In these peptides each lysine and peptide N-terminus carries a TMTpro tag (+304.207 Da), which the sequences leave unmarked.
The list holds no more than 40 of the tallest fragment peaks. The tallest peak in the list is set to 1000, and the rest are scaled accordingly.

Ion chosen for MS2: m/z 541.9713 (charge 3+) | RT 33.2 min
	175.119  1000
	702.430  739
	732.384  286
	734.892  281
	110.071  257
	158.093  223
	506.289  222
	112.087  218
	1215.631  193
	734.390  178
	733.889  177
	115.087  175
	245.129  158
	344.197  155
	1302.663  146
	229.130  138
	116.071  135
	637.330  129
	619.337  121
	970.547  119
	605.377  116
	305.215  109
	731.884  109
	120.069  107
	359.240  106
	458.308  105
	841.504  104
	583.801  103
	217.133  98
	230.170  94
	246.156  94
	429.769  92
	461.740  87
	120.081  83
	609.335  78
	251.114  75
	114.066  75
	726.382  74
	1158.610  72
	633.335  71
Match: SGGMERPFVLAR
Estimated confidence: almost certain
Mods: only the fixed ones
Precursor error: +2.1 ppm
Intensity explained: 67%
Measured neutral mass: 1622.892 Da
Residues the ladder does not order: S1-G3
Explained peaks: 175.12 is y1, 702.43 is y6, 158.09 is y1-NH3, 506.29 is b3, 112.09 is imm. R-NH3, 1215.63 is y11-NH3, 245.13 is int. PF, 344.20 is int. PFV, 229.13 is y2-NH3, 637.33 is b4, 970.55 is y8-NH3, 605.38 is y5, 305.22 is whole tag, 359.24 is y3, 458.31 is y4, 841.50 is y7-NH3, 583.80 is b8 2+, 217.13 is int. PF-CO, 246.16 is y2, 429.77 is y7 2+, 461.74 is b6 2+, 120.08 is imm. F, 609.34 is a4, 1158.61 is y10-NH3, 633.34 is b9 2+

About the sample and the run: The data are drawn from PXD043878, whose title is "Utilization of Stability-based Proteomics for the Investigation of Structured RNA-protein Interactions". Organism(s): Homo sapiens. The sample: strain: LNCaP; material: nuclear lysate. Cleaved with trypsin. The mass spectrometer used was Orbitrap Exploris 480, with HCD as the fragmentation method.